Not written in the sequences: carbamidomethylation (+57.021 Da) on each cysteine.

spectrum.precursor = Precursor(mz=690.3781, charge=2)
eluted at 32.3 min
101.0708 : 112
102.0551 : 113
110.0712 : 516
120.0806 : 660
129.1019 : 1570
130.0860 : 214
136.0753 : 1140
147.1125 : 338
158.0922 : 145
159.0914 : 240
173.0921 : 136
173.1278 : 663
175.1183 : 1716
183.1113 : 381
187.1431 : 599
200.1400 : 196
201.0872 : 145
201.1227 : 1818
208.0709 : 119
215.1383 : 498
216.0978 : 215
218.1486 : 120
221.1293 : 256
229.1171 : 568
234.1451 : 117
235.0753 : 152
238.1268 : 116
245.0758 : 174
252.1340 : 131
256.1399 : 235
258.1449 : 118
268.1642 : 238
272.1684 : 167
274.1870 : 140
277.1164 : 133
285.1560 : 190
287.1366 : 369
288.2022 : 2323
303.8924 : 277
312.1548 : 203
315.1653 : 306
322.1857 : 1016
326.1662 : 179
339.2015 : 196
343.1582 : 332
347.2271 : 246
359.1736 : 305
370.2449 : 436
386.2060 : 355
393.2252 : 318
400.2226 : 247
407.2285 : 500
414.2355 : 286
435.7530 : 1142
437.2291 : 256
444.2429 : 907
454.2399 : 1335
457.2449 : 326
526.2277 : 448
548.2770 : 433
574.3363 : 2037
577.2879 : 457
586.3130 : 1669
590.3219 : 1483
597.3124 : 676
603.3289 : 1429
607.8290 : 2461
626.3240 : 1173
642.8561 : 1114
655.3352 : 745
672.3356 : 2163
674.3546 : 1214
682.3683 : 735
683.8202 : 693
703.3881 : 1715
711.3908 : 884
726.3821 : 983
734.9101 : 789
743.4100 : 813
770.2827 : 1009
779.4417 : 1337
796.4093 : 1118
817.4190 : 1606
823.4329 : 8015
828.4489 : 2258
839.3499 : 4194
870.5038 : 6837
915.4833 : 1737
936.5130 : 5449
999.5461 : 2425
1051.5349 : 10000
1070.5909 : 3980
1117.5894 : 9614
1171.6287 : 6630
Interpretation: SLKDLGYSLDIR, probability 0.95
PTMs: none | Formula: C61H102N16O20 | Precursor error: -2.9 ppm | Intensity explained: 33% | Bond coverage: 6 of 11 | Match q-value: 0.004 | Measured neutral mass: 1378.742 Da
Labelled peaks:
1051.5349 y9
823.4329 y7
936.5130 y8
288.2022 y2
201.1227 b2
175.1183 y1
586.3130 y5-NH3
590.3219 y10++
603.3289 b11++
136.0753 imm Y
444.2429 b4
597.3124 b6-NH3
173.1278 a2
183.1113 b2-H2O
386.2060 y3-NH3
414.2355 KDLG internal
158.0922 y1-NH3

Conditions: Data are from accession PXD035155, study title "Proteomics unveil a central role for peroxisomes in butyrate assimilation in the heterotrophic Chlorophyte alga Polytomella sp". The biological material was derived from Polytomella sp. SAG 198.80. Sample details: strain: SAG 198.80; material: cells; medium: HBP medium with butyrate (1 gC/L); time: exponential growth phase. The proteins were cleaved with trypsin. Source instrument: Q Exactive HF.